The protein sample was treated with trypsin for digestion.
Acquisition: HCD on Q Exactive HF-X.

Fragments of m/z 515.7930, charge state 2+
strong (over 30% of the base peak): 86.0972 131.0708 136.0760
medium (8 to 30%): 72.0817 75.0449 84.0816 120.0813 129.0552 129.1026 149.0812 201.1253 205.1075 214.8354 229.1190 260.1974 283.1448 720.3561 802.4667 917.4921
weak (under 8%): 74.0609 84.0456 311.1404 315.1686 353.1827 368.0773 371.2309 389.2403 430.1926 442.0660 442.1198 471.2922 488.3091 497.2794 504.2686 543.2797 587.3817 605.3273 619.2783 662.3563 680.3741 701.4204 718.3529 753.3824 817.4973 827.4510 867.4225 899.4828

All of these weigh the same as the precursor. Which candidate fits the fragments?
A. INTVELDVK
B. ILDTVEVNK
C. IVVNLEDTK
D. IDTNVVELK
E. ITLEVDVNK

D
b and y ions matched: 1 for A, 1 for B, 1 for C, 9 for D and 1 for E.

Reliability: 99%
Peak assignments: imm. V = 72.0817, imm. T = 74.0609, imm. E-H2O = 84.0456, imm. K-NH3 = 84.0816, imm. L/I = 86.0972, y1-H2O = 129.1026, a2 = 201.1253, b2 = 229.1190, y2 = 260.1974, internal TNV = 315.1686, y3-H2O = 371.2309, y3 = 389.2403, internal DTNV = 430.1926, y4 = 488.3091, b5 = 543.2797, y5 = 587.3817, y6 = 701.4204, b7-H2O = 753.3824, y7 = 802.4667, y8-H2O = 899.4828, y8 = 917.4921